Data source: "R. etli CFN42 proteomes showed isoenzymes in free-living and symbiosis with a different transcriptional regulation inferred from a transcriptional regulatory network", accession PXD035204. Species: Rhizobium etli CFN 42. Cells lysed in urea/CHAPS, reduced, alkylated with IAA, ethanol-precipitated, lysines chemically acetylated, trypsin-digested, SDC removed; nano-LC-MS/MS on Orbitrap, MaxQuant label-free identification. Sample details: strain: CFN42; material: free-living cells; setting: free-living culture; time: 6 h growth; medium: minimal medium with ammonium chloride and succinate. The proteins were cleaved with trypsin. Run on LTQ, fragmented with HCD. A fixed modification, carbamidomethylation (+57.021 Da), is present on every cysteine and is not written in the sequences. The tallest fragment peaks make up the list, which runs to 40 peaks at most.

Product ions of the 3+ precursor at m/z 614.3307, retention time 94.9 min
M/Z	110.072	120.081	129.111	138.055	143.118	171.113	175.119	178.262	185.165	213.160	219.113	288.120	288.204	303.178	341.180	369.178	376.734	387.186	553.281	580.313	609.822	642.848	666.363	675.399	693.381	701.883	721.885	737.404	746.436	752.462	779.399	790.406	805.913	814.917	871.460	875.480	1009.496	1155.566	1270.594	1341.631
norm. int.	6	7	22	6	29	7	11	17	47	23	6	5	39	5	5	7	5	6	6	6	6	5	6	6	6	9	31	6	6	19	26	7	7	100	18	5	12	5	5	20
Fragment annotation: 814.917 y15 2+, 185.165 a2, 288.204 y2, 721.885 y13 2+, 143.118 internal-LG-CO, 779.399 y14 2+, 213.160 b2, 871.460 y16 2+, 175.119 y1, 171.113 internal-LG, 805.913 y15-H2O 2+, 387.186 internal-GTVE, 642.848 y11 2+, 288.120 internal-GET
First choice: VLADGTVERPLGETDLR (prob. 0.99)
Modifications: none; Precursor mass error: +0.7 ppm; Protein: Probable N-methylhydantoinase (ATP-hydrolyzing)/5-oxoprolinase protein (RHE_PE00300, Q2K0U1); Species: Rhizobium etli